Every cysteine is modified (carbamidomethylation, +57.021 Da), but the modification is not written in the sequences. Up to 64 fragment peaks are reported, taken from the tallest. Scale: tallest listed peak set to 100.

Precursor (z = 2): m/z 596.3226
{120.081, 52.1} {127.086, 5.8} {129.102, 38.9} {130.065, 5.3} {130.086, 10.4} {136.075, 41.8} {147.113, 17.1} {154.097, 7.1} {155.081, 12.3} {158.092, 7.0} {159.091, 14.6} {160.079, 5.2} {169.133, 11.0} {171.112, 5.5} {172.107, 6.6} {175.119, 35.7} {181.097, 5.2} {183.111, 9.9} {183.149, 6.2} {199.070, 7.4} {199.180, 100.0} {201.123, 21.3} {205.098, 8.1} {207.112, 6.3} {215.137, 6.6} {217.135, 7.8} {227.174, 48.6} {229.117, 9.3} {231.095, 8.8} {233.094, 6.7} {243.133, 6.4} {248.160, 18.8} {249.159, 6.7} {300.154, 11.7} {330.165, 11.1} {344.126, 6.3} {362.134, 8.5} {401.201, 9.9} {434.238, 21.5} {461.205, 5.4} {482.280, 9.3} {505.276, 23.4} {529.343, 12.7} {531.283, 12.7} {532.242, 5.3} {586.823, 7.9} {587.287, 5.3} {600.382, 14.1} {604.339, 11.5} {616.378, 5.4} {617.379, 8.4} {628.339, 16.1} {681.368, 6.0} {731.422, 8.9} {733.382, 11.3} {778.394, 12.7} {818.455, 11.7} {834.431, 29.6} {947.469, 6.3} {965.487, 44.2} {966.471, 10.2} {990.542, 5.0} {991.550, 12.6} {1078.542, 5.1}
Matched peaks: y1+ (147.113), y2+ (248.160), y3+ (434.238), y4+ (505.276), y5+ (604.339), y6+ (733.382), y7+ (834.431), y8+ (965.487), y9+ (1078.542), b2+ (227.174), y1-H2O+ (129.102), y1-NH3+ (130.086), y8-H2O+ (947.469), a2+ (199.180), internal-EVA (300.154), internal-TEV (330.165), internal-MTE-H2O (344.126), internal-MTE (362.134), internal-TEVA (401.201), internal-MTEV (461.205), imm. W (159.091)
Call: LLMTEVAWTK, 99%
PTMs: none
Molecular formula: C55H90N12O15S
Mass error: -5.3 ppm
Intensity explained: 49%
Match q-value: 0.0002
Taxon: Mus musculus
Order not shown by the fragments: none
Looks chimeric with: EVFSMAGVVVR, charge 2, m/z 597.32; its peaks: y1+ (175.119), b2+ (229.117), y5+ (529.343), y6+ (600.382), y7+ (731.422), y8+ (818.455)

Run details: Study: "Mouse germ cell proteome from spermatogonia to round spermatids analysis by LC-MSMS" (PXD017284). The specimen is from Mus musculus. Experimental condition: material: male germ cells; fraction: fraction 4. Digested with trypsin. Recorded with HCD fragmentation (instrument: Q Exactive HF).